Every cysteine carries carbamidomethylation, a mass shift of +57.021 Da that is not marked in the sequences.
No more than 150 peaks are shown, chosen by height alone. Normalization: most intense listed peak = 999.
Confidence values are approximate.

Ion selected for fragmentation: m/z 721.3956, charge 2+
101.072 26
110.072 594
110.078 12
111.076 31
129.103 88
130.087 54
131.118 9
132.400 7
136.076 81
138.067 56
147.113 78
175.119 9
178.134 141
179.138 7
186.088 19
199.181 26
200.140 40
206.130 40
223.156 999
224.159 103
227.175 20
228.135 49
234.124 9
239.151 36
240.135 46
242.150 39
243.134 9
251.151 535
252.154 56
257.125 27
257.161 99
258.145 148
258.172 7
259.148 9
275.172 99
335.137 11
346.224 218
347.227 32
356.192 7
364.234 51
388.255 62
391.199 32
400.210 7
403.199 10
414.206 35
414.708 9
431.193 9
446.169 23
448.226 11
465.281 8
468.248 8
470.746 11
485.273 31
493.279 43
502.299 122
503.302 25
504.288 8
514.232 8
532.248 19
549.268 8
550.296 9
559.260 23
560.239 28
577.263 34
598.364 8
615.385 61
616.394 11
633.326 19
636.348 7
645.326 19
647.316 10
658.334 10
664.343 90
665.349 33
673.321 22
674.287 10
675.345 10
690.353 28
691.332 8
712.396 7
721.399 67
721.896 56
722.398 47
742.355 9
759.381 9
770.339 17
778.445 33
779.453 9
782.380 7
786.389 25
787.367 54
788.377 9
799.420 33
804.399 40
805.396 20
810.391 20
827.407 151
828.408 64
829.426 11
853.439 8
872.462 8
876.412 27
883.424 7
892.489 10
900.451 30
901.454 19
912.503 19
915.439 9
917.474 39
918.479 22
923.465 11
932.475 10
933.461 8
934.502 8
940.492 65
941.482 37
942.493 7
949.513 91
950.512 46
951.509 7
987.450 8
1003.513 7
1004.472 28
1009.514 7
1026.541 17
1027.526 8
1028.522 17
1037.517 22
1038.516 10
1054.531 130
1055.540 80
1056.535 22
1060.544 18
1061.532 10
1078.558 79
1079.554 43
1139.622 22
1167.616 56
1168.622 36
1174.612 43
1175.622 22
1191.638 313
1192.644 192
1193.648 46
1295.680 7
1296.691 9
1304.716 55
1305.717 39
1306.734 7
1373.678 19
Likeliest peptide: HILEGNYLNIQK
Match confidence: 0.99
Other contenders: none
PTMs: none
Calculated mass: 1440.7725 Da
Share of listed intensity explained: 82%
Cleavages seen: 11 of 11
Precursor neutral mass: 1440.777 Da
Matched peaks: imm. Q at 101.072 | imm. H at 110.072 | imm. H iso1 at 111.076 | y1-H2O at 129.103 | y1-NH3 at 130.087 | imm. Y at 136.076 | y1 at 147.113 | int IL-CO at 199.181 | int LN-CO at 200.140 | a2 at 223.156 | a2 iso1 at 224.159 | int IL at 227.175 | int LN at 228.135 | int IQ at 242.150 | int LE at 243.134 | b2 at 251.151 | b2 iso1 at 252.154 | y2-H2O at 257.161 | y2-NH3 at 258.145 | y2-NH3 iso1 at 259.148 | y2 at 275.172 | int GNY at 335.137 | b3-H2O at 346.224 | b3-H2O iso1 at 347.227 | int NIQ at 356.192 | b3 at 364.234 | y3 at 388.255 | int NYL at 391.199 | b7++ at 414.206 | b7++ iso1 at 414.708 | a4 at 465.281 | b8++ at 470.746 | y4-NH3 at 485.273 | b4 at 493.279 | y4 at 502.299 | y4 iso1 at 503.302 | b5 at 550.296 | y5 at 615.385 | y5 iso1 at 616.394 | a6 at 636.348 | b6-NH3 at 647.316 | b6 at 664.343 | b6 iso1 at 665.349 | precursor-H2O++ at 712.396 | precursor++ at 721.399 | precursor++ iso1 at 721.896 | precursor++ iso2 at 722.398 | y6 at 778.445 | y6 iso1 at 779.453 | b7 at 827.407 | b7 iso1 at 828.408 | y7 at 892.489 | b8-NH3 at 923.465 | y8-NH3 at 932.475 | b8 at 940.492 | y8 at 949.513 | y8 iso1 at 950.512 | y8 iso2 at 951.509 | a9 at 1026.541 | b9-NH3 at 1037.517 | b9-NH3 iso1 at 1038.516 | b9 at 1054.531 | b9 iso1 at 1055.540 | b9 iso2 at 1056.535 | y9-H2O at 1060.544 | y9-NH3 at 1061.532 | y9 at 1078.558 | y9 iso1 at 1079.554 | a10 at 1139.622 | b10 at 1167.616 | b10 iso1 at 1168.622 | y10-NH3 at 1174.612 | y10-NH3 iso1 at 1175.622 | y10 at 1191.638 | y10 iso1 at 1192.644 | y10 iso2 at 1193.648 | b11 at 1295.680 | b11 iso1 at 1296.691 | y11 at 1304.716 | y11 iso1 at 1305.717

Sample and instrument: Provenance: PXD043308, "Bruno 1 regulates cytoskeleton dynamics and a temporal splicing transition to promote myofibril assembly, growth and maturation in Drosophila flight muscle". Sample source (organism): Drosophila melanogaster. Recorded for this sample: material: flight muscle. The protease used was trypsin. The fragmentation method was HCD, and the measurements were made on Q Exactive HF.